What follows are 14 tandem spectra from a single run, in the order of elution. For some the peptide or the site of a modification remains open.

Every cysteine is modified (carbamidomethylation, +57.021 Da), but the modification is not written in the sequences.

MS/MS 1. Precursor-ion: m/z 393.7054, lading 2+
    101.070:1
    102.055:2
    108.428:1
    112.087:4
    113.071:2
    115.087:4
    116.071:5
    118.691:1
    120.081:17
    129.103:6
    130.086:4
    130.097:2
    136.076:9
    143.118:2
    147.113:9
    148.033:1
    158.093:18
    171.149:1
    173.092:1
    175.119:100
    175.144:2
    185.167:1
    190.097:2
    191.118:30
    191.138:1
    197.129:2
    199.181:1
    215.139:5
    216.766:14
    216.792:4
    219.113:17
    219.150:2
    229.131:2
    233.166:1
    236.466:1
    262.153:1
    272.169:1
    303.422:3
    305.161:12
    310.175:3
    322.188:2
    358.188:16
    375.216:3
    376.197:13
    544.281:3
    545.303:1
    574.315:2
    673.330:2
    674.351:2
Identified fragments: no ion series assigned
Interpretation: no confident match

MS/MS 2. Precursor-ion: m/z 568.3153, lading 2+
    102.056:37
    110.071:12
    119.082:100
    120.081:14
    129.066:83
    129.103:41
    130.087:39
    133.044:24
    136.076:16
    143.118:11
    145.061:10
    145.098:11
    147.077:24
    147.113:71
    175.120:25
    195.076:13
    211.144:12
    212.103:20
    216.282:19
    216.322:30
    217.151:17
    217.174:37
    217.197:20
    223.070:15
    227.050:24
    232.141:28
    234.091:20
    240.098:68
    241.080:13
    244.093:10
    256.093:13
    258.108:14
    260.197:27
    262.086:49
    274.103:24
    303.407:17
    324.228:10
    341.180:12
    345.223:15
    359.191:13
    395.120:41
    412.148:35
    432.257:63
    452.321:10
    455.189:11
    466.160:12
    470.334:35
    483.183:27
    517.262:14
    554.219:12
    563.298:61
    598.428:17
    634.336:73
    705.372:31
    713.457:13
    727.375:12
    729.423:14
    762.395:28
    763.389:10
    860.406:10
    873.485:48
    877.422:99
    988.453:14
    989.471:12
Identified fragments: no ion series assigned
Interpretation: unknown

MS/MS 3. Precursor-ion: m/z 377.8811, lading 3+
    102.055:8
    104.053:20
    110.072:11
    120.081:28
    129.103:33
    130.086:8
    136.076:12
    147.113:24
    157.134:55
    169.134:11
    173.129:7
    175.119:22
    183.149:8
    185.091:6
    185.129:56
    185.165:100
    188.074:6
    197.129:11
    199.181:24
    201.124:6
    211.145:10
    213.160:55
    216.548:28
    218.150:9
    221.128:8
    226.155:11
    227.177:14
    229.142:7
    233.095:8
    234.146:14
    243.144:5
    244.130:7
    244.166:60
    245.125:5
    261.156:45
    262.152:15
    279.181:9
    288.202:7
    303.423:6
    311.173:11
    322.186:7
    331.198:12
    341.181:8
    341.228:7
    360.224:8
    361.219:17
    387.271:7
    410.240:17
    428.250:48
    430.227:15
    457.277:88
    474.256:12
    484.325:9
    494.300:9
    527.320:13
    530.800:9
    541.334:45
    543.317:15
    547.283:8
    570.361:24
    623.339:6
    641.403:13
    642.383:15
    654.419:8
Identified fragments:
m/z 175.12: y1
m/z 262.15: y2
m/z 547.28: y5
m/z 474.26: y8^2
m/z 530.80: y9^2
m/z 185.13: b2
m/z 341.23: b3
m/z 245.13: y2-NH3
m/z 157.13: a2
m/z 104.05: immonium M
Interpretation: ALRMLPSTSR
Confidence: 0.60
Not ruled out: NVLSM[Oxidation]PIVNK picked at isotope +1 0.05

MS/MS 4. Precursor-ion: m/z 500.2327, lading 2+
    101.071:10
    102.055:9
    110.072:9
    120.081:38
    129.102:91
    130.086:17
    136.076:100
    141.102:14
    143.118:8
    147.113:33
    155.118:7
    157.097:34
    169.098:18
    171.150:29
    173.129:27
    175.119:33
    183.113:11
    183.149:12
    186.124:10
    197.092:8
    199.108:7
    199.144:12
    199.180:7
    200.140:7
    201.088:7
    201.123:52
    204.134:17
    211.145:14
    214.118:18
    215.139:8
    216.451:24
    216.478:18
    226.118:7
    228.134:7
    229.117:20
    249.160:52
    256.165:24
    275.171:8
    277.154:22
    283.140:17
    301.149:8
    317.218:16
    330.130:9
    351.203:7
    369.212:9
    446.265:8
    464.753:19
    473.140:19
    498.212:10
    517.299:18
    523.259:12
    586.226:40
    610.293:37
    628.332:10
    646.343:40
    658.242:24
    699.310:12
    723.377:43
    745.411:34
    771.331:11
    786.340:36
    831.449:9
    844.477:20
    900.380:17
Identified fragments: no ion series assigned
Interpretation: not identified

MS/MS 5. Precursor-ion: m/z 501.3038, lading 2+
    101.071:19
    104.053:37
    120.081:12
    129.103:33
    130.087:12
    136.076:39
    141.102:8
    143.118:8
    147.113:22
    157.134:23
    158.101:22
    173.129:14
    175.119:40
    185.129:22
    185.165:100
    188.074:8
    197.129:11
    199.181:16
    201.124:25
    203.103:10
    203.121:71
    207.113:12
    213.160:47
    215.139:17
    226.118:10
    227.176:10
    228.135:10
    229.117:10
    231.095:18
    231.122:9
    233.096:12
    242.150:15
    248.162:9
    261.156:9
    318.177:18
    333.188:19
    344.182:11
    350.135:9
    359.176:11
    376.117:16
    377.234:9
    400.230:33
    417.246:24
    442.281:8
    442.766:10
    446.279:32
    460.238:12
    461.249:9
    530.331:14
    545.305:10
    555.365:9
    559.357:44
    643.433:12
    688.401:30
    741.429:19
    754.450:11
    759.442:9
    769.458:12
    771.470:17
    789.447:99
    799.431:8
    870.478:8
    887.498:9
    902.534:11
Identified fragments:
m/z 175.12: y1
m/z 333.19: y3
m/z 559.36: y5
m/z 688.40: y6
m/z 789.45: y7
m/z 902.53: y8
m/z 213.16: b2
m/z 442.77: y8-H2O^2
m/z 185.17: a2
m/z 344.18: int LTE
Interpretation: VLTEIIASR
Confidence: 0.98
Modified residues: none | Elemental formula: C44H80N12O14 | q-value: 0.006

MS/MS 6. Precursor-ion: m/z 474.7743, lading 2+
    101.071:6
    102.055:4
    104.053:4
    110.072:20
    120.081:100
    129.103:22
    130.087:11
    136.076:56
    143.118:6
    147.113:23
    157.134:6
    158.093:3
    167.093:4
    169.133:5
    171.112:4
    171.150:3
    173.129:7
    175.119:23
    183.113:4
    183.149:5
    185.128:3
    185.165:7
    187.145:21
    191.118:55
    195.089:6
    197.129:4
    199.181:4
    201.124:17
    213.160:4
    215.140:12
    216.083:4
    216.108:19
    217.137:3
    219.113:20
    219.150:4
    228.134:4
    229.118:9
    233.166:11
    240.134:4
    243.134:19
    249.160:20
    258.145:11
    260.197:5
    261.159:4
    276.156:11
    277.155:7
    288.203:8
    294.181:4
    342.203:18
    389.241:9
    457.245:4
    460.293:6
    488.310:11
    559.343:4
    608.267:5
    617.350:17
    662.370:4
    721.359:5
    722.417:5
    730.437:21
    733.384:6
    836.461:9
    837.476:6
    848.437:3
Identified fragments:
m/z 147.11: y1
m/z 276.16: y2
m/z 389.24: y3
m/z 488.31: y4
m/z 617.35: y5
m/z 730.44: y6
m/z 219.11: b2
m/z 129.10: y1-H2O
m/z 130.09: y1-NH3
m/z 258.15: y2-H2O
m/z 191.12: a2
m/z 342.20: int IEV
m/z 102.06: immonium E
m/z 120.08: immonium F
Interpretation: AFIEVIEK
Confidence: 0.95
Modified residues: none | Elemental formula: C45H73N9O13 | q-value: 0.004

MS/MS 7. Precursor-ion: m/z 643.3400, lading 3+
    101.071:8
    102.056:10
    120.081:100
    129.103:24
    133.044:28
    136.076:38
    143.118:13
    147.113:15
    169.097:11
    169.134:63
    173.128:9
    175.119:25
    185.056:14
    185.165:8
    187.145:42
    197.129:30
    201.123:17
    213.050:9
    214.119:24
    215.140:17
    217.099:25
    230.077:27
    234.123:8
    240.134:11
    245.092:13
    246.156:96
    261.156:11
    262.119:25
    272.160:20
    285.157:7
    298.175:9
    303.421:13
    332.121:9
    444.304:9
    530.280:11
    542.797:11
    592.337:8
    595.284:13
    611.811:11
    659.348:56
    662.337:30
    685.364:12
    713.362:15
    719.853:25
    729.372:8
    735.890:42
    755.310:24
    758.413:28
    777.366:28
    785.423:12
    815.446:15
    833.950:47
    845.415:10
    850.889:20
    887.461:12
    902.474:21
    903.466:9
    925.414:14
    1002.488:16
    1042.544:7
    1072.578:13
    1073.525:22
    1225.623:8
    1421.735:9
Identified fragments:
m/z 175.12: y1
m/z 246.16: y2
m/z 542.80: y9^2
m/z 592.34: y10^2
m/z 685.36: y12^2
m/z 735.89: y13^2
m/z 785.42: y14^2
m/z 833.95: y15^2
m/z 262.12: b2
m/z 245.09: b2-NH3
m/z 234.12: a2
m/z 298.18: int PVT
m/z 102.06: immonium E
m/z 120.08: immonium F
m/z 136.08: immonium Y
Interpretation: FNPVTGEVPPRYPLDAR
Confidence: 0.98
Modified residues: none | Elemental formula: C88H134N24O25 | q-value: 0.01
Apparently also in the isolation window: VNADEVGGEALGR, charge 2, m/z 643.82; its peaks: b2 214.12, b3 285.16, y7 659.35, y8 758.41, y9 887.46, y10 1002.49, y11 1073.53

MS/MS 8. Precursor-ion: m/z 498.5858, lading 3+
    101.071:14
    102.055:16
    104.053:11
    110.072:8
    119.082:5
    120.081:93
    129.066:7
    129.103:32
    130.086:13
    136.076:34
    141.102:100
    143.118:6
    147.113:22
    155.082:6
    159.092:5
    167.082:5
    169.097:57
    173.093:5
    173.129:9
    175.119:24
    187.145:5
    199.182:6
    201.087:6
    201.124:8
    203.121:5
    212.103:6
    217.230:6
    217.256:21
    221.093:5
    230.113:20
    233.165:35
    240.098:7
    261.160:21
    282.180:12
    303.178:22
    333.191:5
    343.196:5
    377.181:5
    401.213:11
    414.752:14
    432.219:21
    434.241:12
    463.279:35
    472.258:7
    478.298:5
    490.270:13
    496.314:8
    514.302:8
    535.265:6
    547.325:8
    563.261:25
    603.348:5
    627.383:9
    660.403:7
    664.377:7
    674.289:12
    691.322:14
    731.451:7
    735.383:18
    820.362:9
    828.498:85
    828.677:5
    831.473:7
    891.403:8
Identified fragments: no ion series assigned
Interpretation: no reliable match

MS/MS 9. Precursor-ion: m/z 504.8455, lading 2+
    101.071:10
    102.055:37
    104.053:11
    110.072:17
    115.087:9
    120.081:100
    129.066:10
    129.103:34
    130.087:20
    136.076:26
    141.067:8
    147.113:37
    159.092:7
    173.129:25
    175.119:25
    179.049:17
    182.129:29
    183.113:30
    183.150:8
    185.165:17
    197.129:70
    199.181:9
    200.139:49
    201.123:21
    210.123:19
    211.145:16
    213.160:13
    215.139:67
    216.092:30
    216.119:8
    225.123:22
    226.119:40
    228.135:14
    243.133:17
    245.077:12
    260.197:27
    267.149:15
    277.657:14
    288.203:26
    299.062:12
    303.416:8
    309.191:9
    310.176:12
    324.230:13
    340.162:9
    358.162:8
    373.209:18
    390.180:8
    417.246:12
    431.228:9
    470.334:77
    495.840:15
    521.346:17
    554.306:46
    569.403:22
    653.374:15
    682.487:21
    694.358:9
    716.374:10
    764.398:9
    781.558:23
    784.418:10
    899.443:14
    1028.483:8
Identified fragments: no ion series assigned
Interpretation: no peptide assigned

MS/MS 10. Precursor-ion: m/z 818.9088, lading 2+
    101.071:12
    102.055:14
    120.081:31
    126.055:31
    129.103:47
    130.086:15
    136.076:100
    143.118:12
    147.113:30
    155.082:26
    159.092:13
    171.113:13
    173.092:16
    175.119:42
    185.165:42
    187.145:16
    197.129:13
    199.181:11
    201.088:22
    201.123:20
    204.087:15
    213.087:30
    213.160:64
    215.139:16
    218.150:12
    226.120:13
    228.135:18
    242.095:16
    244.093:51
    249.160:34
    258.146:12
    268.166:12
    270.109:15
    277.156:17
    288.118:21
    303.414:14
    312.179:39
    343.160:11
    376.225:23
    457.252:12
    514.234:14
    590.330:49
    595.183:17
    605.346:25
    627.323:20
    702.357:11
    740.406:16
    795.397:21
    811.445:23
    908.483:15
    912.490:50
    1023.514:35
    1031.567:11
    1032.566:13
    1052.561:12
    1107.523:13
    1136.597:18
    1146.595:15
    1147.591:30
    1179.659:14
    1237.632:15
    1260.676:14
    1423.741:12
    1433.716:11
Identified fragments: no ion series assigned
Interpretation: unknown

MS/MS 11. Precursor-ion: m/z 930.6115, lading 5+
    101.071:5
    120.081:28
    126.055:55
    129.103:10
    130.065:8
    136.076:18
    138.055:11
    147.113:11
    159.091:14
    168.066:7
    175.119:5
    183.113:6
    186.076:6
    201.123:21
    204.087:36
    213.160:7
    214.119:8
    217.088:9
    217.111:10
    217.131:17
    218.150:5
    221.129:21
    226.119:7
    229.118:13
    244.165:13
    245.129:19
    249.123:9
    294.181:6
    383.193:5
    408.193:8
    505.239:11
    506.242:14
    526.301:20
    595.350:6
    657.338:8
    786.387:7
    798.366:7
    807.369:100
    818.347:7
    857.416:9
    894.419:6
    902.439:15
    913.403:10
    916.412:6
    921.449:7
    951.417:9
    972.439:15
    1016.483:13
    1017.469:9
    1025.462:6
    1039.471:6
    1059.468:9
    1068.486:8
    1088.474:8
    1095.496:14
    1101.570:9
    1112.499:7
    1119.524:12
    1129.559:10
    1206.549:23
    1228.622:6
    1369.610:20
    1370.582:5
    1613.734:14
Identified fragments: no ion series assigned
Interpretation: unknown

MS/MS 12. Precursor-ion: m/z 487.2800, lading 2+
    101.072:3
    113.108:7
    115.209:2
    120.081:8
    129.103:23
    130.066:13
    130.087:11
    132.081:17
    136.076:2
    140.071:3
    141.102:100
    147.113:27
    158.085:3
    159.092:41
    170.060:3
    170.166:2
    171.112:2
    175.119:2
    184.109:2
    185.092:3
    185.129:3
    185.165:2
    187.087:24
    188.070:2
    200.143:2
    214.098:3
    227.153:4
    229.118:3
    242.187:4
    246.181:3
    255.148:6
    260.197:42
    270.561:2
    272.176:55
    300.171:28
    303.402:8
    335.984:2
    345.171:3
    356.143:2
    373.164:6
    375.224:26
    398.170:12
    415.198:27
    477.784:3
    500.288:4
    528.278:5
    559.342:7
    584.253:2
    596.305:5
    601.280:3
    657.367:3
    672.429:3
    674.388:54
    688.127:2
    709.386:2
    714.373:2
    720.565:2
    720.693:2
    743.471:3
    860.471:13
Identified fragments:
m/z 147.11: y1
m/z 260.20: y2
m/z 375.22: y3
m/z 674.39: y5
m/z 860.47: y6
m/z 300.17: b2
m/z 129.10: y1-H2O
m/z 130.09: y1-NH3
m/z 242.19: y2-H2O
m/z 657.37: y5-NH3
m/z 272.18: a2
m/z 229.12: int LD
m/z 345.17: int WW-CO
m/z 373.16: int WW
m/z 415.20: int WLD
m/z 601.28: int WWLD
m/z 159.09: immonium W
Interpretation: LWWLDLK
Confidence: 0.80

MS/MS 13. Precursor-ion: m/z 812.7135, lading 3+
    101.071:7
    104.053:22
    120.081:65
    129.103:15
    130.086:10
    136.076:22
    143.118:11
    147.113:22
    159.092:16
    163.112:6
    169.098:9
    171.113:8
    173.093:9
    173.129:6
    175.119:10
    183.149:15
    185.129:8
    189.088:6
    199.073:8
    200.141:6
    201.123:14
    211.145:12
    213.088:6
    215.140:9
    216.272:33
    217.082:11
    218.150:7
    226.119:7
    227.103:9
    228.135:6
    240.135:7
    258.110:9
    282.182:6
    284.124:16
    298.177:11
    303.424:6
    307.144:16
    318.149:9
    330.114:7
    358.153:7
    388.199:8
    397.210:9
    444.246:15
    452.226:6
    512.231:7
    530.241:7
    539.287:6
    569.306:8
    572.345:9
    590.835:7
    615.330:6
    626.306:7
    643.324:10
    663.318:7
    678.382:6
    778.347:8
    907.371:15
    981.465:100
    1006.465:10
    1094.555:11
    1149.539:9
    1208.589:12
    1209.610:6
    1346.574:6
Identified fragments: no ion series assigned
Interpretation: unassigned

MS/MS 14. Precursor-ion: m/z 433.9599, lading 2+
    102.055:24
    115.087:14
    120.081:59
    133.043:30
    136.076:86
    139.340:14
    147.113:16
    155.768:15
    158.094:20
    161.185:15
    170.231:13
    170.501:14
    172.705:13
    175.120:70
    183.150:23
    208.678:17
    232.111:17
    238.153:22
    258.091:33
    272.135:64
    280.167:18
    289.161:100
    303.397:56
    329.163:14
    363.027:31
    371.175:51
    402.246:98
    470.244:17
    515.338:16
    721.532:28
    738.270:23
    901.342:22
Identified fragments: no ion series assigned
Interpretation: unassigned

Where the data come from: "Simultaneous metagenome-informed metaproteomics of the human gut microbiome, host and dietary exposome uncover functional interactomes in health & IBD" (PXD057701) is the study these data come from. The study's record names Homo sapiens and Mus musculus. Metagenome-informed metaproteomics of stool and mucosa was used to profile host, dietary and microbial proteins together in mice and humans under colonization, diet changes, antibiotic perturbation and inflammation. These runs are mouse stool samples taken at different days of an antibiotic (ampicillin) perturbation. For digestion, trypsin was used. Fragmented by HCD.